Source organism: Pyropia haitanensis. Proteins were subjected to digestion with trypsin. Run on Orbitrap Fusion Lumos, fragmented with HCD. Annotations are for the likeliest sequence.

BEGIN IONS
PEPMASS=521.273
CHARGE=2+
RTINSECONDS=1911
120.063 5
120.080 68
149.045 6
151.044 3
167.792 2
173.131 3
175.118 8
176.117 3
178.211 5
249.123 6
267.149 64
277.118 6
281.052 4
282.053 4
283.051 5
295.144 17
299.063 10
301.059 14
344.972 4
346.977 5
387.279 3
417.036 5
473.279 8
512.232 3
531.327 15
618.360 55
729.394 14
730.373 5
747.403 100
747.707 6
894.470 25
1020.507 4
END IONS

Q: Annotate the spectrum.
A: [(175.118, "y1 +R"), (531.327, "y5"), (618.360, "y6 +S"), (747.403, "y7 +E"), (894.470, "y8 +F"), (295.144, "b2 +FF"), (729.394, "y7-H2O"), (730.373, "y7-NH3"), (267.149, "a2"), (249.123, "FE-CO internal"), (277.118, "FE internal"), (120.080, "imm(F)")]

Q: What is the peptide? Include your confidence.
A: FFESGSLVR (prob. 99%)